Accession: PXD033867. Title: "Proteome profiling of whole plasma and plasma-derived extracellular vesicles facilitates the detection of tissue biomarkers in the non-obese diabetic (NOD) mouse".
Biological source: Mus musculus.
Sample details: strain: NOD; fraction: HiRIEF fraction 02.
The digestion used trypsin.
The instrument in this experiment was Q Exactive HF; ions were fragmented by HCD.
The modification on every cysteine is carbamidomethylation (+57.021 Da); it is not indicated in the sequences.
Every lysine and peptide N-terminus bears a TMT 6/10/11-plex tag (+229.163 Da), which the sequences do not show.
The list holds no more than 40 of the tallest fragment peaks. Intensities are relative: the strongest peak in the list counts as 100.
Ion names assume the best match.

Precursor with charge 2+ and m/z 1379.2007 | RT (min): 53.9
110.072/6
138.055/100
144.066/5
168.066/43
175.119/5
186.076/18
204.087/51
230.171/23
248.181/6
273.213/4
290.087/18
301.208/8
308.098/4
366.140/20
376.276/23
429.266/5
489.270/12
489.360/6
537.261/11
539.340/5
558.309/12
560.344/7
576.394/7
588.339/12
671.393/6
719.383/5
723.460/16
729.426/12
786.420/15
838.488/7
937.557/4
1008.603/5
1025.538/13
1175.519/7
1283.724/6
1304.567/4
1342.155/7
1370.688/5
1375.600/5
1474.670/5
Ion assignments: cleaved tag at 230.171, y1 at 376.276, y4 at 723.460, b5 at 786.420, b3 at 558.309, b1 at 301.208, y5 at 838.488, b8 at 1175.519, y3 at 576.394, y9 at 1283.724, b4 at 671.393, y2 at 489.360, b11 at 1474.670, precursor-NH3^2 at 1370.688, b10 at 1375.600, y7 at 1008.603, b2 at 429.266, a1 at 273.213, y6 at 937.557, b9 at 1304.567
Sequence: AQEIDCNDEAVFQAVDFSLK
Chance of being right: 0.99
Could also be: none
Molecular formula: C115[13C]8H191N27[15N]2O40S
Calculated mass: 2756.3733 Da
Mass error: +4.9 ppm
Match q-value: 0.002
Termini: one end was not made by the enzyme
Stretches of unproven order: C6-D8, F12-Q13